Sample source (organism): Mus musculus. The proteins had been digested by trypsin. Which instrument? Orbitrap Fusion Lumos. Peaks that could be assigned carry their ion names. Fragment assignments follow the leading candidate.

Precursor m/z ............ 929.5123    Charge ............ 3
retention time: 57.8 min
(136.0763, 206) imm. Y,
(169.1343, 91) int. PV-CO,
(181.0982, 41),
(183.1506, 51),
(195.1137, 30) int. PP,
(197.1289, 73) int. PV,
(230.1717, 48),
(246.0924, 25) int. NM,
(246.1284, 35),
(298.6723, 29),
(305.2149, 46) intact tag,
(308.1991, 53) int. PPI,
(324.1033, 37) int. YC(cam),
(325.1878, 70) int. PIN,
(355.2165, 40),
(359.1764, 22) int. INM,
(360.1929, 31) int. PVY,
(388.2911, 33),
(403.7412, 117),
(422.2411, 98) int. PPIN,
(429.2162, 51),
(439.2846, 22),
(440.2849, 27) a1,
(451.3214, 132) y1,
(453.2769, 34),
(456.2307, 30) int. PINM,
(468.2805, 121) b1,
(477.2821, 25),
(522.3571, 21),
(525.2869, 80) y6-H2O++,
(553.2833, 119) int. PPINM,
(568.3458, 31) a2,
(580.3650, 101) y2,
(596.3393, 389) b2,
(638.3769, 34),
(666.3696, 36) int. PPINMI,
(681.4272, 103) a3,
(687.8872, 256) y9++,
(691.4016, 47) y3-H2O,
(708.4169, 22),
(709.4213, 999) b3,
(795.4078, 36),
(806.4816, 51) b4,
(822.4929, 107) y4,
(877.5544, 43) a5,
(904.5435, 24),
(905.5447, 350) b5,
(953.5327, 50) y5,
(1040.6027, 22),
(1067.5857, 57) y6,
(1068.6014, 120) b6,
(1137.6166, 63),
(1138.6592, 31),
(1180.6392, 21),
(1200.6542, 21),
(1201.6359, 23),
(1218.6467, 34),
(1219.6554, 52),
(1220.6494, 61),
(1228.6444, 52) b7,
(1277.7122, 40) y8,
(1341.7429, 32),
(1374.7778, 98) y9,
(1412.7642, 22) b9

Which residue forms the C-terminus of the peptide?
Lysine, symbol K.

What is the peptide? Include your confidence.
(tmtpro)-YQLPVYC(cam)LAPPINMIEEK(tmtpro) - almost certain

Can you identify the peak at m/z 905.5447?
Ion b5 is the peak at m/z 905.5447: the first 5 residues (YQLPV), charge 1+.

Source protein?
Ubiquitin domain-containing protein 2 (Ubtd2, Q6PGH0), residues 116 to 133.

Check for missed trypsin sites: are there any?
None were missed.

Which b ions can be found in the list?
b1, b2, b3, b4, b5, b6, b7 and b9.